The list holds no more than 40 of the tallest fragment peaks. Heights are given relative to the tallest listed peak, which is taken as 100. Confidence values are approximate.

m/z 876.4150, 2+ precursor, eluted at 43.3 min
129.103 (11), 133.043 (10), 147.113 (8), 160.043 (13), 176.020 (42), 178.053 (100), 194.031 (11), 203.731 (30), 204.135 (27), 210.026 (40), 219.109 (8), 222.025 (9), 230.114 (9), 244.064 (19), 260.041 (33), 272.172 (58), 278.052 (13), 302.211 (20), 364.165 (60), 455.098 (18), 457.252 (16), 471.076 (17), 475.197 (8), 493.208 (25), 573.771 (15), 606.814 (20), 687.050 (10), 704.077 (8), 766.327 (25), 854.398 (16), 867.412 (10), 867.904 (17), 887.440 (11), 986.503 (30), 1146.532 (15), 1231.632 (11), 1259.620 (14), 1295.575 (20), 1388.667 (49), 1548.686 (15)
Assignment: TQARPGEFVC(cam)IEC(cam)GK
Confidence: 99%
Modified residues: carbamidomethylation on C10 and carbamidomethylation on C13 | Formula: C73H118N22O24S2 | Monoisotopic mass: 1750.8131 Da | Mass error: +1.4 ppm | Matched intensity: 45% | Observed mass: 1750.815 Da | Order not fixed by the main ion series: T1-Q2, A3-R4, P5-F8
Annotated peaks:
129.103 11 y1-H2O
133.043 10 imm. C(cam)
147.113 8 y1
160.043 13 ?
176.020 42 ?
178.053 100 ?
194.031 11 ?
203.731 30 ?
204.135 27 y2
210.026 40 ?
219.109 8 ?
222.025 9 ?
230.114 9 b2
244.064 19 ?
260.041 33 ?
272.172 58 ?
278.052 13 ?
302.211 20 ?
364.165 60 y3
455.098 18 ?
457.252 16 b4
471.076 17 ?
475.197 8 y4-H2O
493.208 25 y4
573.771 15 b10(2+)
606.814 20 ?
687.050 10 ?
704.077 8 ?
766.327 25 y6
854.398 16 ?
867.412 10 precursor-H2O(2+)
867.904 17 precursor-NH3(2+)
887.440 11 b8
986.503 30 b9
1146.532 15 b10
1231.632 11 a11
1259.620 14 b11
1295.575 20 y11
1388.667 49 b12
1548.686 15 b13

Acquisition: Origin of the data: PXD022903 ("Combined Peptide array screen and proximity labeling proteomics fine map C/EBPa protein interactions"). Species of origin: Homo sapiens. Sample details: strain: NB4; material: cells; extract: neutravidin pulldown of biotinylated proteins; method: BioID, label-free DDA, Q Exactive HF-X. Proteolysis: trypsin. The spectra were recorded with HCD fragmentation.